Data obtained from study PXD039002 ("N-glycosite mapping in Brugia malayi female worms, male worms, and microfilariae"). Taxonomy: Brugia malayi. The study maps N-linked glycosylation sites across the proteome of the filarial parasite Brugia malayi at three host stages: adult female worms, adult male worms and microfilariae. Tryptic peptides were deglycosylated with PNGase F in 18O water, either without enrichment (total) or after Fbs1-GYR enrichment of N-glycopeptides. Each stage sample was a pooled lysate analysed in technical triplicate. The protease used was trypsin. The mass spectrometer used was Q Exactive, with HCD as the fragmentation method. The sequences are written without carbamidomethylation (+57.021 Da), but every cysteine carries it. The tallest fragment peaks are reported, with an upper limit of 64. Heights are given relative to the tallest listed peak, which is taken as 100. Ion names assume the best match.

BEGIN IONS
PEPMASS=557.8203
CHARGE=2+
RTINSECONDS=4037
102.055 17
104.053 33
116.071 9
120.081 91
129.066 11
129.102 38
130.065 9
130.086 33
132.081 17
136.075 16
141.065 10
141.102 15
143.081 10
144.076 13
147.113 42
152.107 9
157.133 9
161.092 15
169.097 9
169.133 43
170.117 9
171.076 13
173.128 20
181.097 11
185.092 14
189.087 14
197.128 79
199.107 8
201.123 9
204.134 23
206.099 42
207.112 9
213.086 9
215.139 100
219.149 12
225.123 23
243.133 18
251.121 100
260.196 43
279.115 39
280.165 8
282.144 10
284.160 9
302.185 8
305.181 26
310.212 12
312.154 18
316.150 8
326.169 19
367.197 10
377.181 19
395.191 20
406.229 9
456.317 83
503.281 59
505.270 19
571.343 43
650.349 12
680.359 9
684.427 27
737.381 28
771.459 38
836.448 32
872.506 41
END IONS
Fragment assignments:
  215.14 a2+
  456.32 y4+
  260.20 y2+
  571.34 y5+
  147.11 y1+
  872.51 y8+
  129.10 y1-H2O+
  771.46 y7+
  130.09 y1-NH3+
  684.43 y6+
  225.12 b2-H2O+
  326.17 b3-H2O+
  312.15 int(DPV)
  243.13 b2+
  102.06 a1+
  310.21 int(PVL)
  316.15 int(SID)
Putative peptide: ELTSIDPVLK (0.99)
PTMs: none
Elemental formula: C50H87N11O17
Theoretical neutral mass: 1113.6281 Da
Intensity explained: 37%
Backbone bonds with an ion: 7 of 9
Taxon: Brugia malayi